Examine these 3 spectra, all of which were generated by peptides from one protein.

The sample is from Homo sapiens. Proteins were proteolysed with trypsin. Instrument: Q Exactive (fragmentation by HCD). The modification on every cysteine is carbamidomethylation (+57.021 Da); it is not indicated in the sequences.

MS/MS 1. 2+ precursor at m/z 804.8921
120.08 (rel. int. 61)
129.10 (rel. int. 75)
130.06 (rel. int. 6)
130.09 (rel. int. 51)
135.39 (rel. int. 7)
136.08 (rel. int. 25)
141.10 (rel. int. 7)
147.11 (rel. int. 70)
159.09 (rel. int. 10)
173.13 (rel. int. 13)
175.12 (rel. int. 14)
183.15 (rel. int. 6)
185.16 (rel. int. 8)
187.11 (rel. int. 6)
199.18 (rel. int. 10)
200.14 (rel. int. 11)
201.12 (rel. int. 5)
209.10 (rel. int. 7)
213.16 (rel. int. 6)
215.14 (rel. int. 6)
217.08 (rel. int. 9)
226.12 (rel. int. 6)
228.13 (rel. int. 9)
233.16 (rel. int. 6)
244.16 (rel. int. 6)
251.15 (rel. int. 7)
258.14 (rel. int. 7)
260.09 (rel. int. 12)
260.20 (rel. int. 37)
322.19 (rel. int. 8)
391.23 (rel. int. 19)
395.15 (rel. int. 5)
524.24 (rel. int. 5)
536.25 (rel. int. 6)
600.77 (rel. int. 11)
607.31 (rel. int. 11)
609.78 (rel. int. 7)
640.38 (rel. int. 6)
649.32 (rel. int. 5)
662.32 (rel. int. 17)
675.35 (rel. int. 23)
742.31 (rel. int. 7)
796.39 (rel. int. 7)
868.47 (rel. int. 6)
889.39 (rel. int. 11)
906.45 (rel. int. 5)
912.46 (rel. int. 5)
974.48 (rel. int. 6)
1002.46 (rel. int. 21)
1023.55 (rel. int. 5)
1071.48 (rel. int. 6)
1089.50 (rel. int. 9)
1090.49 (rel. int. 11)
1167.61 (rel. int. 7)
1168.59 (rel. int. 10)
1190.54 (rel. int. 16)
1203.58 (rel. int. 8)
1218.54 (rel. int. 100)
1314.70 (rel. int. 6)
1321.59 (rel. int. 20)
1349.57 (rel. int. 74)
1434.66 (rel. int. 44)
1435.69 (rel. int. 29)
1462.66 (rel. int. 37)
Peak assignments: y1 = 147.11, y2 = 260.20, y3 = 391.23, y5 = 607.31, y8 = 1023.55, y10²⁺ = 675.35, b3 = 260.09, b6 = 742.31, b7 = 889.39, b8 = 1002.46, b9 = 1089.50, b10 = 1218.54, b10²⁺ = 609.78, b11 = 1349.57, b12 = 1462.66, y1-H2O = 129.10, y1-NH3 = 130.09, b9-H2O = 1071.48, b9-H2O²⁺ = 536.25, b10-H2O²⁺ = 600.77, a8 = 974.48, a10 = 1190.54, a11 = 1321.59, a12 = 1434.66, prec-NH3²⁺ = 796.39, int(LS-CO) = 173.13, int(LS) = 201.12, int(SE) = 217.08, immonium F = 120.08, immonium Y = 136.08, b9+i = 1090.49
Sequence: SGDYYRFLSEMLK (99%)

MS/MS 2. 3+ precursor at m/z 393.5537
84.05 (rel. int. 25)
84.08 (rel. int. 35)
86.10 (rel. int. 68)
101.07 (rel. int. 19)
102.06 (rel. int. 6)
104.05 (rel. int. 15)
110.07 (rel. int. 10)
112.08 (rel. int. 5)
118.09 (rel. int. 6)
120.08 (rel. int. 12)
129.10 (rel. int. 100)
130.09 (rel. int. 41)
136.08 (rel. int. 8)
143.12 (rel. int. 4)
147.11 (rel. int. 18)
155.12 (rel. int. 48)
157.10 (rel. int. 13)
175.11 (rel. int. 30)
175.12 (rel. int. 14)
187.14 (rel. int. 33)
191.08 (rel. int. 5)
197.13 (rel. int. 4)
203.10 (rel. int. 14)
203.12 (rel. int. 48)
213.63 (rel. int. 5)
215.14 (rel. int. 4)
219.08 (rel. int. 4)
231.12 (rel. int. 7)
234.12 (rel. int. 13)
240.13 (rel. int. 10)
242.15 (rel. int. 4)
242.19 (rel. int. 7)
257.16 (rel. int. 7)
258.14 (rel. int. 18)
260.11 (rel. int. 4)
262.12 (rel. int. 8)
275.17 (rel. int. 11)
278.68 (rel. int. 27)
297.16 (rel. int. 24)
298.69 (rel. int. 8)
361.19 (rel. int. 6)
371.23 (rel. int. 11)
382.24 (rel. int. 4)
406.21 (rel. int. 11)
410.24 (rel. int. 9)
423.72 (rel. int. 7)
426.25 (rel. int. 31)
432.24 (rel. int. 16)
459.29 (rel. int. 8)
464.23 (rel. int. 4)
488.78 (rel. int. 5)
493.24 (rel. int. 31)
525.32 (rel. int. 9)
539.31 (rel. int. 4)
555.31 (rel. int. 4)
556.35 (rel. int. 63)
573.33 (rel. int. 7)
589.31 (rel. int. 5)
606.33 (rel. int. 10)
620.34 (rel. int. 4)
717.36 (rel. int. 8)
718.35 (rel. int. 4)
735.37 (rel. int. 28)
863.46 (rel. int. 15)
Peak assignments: y1 = 147.11, y2 = 275.17, y3 = 406.21, y4 = 493.24, y5 = 606.33, y6 = 735.37, y7 = 863.46, y7²⁺ = 432.24, y8²⁺ = 488.78, b2 = 203.10, b5 = 573.33, y1-H2O = 129.10, y1-NH3 = 130.09, y2-H2O = 257.16, y2-NH3 = 258.14, y5-NH3 = 589.31, y6-H2O = 717.36, y7-NH3²⁺ = 423.72, b5-H2O = 555.31, a2 = 175.11, int(IKE) = 371.23, immonium E-H2O = 84.05, immonium K-NH3 = 84.08, immonium L/I = 86.10, immonium Q = 101.07, immonium E = 102.06, immonium M = 104.05
Sequence: TTIKEISMQK (99%)

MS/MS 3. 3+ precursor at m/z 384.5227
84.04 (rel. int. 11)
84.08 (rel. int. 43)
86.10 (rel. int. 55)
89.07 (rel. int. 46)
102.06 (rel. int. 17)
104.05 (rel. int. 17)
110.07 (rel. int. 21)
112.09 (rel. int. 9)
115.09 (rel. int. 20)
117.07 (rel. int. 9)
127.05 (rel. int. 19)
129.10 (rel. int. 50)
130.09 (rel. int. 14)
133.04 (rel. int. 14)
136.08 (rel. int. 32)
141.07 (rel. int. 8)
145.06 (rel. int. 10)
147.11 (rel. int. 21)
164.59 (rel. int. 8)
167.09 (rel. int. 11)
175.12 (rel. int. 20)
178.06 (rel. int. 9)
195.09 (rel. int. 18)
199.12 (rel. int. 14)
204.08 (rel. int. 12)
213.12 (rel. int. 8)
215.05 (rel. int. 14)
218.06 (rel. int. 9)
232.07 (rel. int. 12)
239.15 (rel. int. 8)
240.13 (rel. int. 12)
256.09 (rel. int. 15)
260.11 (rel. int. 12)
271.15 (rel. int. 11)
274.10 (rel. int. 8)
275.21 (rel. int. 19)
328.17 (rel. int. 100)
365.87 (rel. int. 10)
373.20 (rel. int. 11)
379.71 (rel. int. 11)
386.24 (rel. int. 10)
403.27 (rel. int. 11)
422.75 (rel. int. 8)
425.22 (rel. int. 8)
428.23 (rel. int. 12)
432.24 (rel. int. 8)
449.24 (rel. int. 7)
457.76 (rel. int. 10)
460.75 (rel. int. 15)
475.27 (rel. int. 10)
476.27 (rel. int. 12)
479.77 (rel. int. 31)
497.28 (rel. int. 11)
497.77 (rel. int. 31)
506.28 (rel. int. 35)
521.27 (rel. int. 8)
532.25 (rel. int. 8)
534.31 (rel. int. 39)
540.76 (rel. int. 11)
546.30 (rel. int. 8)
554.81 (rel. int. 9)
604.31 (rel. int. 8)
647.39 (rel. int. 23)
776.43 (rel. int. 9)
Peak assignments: y1 = 147.11, y2 = 275.21, y3 = 403.27, y4 = 534.31, y5 = 647.39, y6 = 776.43, y7²⁺ = 432.24, y8²⁺ = 460.75, y9²⁺ = 540.76, b2 = 232.07, y1-H2O = 129.10, y1-NH3 = 130.09, y3-NH3 = 386.24, y6-H2O²⁺ = 379.71, y9-NH3²⁺ = 532.25, a2 = 204.08, int(GSE-H2O) = 256.09, int(GSE) = 274.10, immonium E-H2O = 84.04, immonium K-NH3 = 84.08, immonium L/I = 86.10, immonium E = 102.06, immonium M = 104.05, immonium C(cam) = 133.04
Sequence: ACGSEIMQKK (99%)

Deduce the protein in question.
Desmoplakin (DSP, P15924).